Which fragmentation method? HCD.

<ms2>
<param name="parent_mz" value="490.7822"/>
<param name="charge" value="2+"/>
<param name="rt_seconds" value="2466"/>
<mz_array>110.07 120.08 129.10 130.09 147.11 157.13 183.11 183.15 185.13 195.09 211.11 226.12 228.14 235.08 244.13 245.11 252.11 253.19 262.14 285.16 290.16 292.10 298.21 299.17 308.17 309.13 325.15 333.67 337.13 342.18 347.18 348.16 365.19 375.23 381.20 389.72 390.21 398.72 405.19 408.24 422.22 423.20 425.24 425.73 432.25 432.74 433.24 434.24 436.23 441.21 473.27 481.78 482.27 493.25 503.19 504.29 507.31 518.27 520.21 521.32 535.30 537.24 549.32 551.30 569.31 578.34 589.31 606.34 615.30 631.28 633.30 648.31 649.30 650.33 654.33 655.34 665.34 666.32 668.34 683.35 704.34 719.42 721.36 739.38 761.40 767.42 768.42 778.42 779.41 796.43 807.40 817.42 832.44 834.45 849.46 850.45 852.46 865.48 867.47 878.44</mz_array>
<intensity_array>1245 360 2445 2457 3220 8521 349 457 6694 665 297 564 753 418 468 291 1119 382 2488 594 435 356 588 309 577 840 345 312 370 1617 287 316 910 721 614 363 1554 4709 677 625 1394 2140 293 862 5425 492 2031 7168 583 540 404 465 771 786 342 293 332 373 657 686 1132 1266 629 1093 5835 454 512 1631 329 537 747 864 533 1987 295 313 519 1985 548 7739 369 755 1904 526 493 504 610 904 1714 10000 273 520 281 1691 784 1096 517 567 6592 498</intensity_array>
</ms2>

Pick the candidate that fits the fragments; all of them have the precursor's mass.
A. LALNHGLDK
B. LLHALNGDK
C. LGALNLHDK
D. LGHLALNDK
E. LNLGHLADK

Answer: A

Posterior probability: 99%
Assignments:
y_1: 147.11
y_2: 262.14
y_3: 375.23
y_4: 432.25
y_5: 569.31
y_5^2: 285.16
y_6: 683.35
y_6^2: 342.18
y_7: 796.43
y_7^2: 398.72
y_8: 867.47
y_8^2: 434.24
b_2: 185.13
b_3: 298.21
b_5: 549.32
b_6: 606.34
b_7: 719.42
b_8: 834.45
y_1-H2O: 129.10
y_1-NH3: 130.09
y_2-H2O: 244.13
y_2-NH3: 245.11
y_5-H2O: 551.30
y_6-H2O: 665.34
y_6-NH3: 666.32
y_6-NH3^2: 333.67
y_7-H2O: 778.42
y_7-NH3: 779.41
y_7-H2O^2: 389.72
y_7-NH3^2: 390.21
y_8-H2O: 849.46
y_8-NH3: 850.45
y_8-H2O^2: 425.24
y_8-NH3^2: 425.73
b_6-NH3: 589.31
b_8-NH3: 817.42
a_2: 157.13
a_5: 521.32
a_6: 578.34
parent-H2O^2: 481.78
parent-NH3^2: 482.27
HG internal: 195.09
LN internal: 228.14
NH internal: 252.11
ALN internal: 299.17
HGL internal: 308.17
NHG internal: 309.13
LNH internal: 365.19
LNHG internal: 422.22
HGLD internal: 423.20
ALNH internal: 436.23
immonium H: 110.07